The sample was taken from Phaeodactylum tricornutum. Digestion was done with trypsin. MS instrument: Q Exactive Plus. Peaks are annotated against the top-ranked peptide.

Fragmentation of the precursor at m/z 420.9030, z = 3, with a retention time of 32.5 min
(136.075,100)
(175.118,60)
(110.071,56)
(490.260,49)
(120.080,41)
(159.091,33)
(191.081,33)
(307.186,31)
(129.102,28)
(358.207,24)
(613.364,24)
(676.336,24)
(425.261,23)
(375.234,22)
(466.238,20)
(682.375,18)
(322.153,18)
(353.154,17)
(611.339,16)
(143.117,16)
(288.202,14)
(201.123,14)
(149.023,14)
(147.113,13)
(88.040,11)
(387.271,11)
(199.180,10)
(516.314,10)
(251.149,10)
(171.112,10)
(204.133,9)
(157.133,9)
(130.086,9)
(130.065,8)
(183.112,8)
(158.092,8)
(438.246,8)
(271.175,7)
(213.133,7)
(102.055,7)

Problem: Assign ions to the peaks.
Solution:
- y1+ +R, 175.118
- y2+ +L, 288.202
- y3+ +H, 425.261
- y3++, 213.133
- y4+ +W, 611.339
- y5+ +A, 682.375
- b4+, 353.154
- b5+ +I, 466.238
- y1-NH3+, 158.092
- y2-NH3+, 271.175
- a5+, 438.246
- imm(H), 110.071
- imm(W), 159.091

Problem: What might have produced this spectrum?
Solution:
* HSGAILAWHLR | secure

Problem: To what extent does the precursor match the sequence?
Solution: The deviation from the calculated m/z of 420.9035 is -1.2 ppm.

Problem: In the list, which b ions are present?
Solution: b4 and b5.

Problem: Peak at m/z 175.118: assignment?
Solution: m/z 175.118 is due to y1+, that is, the last residue (R), charge 1+.

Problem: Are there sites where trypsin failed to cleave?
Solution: Count: 0.